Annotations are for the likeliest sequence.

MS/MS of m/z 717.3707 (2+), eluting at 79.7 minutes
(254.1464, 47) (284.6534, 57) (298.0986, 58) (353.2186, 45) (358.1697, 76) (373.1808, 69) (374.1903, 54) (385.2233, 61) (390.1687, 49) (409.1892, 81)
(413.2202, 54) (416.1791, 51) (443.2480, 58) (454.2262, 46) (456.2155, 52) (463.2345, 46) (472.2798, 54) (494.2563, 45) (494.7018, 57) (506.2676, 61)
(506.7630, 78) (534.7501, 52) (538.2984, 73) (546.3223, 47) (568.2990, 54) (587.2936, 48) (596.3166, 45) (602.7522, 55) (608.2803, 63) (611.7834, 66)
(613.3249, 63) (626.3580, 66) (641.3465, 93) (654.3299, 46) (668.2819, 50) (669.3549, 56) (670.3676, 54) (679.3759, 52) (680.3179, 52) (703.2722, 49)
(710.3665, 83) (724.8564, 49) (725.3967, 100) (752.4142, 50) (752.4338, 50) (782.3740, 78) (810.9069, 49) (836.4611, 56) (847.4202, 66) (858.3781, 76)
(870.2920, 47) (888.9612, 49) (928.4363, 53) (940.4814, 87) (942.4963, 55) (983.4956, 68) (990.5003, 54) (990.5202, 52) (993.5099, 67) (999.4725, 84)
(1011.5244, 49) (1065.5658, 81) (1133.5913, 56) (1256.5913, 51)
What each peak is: 494.26 (y5); 990.52 (y11); 373.18 (b3 +VSW); 725.40 (b7); 940.48 (b10 +GSA); 1011.52 (b11 +A); 993.51 (b11-H2O)
Peptide: VSWAPALGSAAALGY
Confidence: likely, 65%
Competing matches: none found

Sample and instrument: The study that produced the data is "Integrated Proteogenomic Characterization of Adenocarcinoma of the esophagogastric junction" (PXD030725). The sample analysed here came from Homo sapiens. Sample conditions: material: esophagogastric junction tissue. The digest was prepared with trypsin. Instrument | autoflex.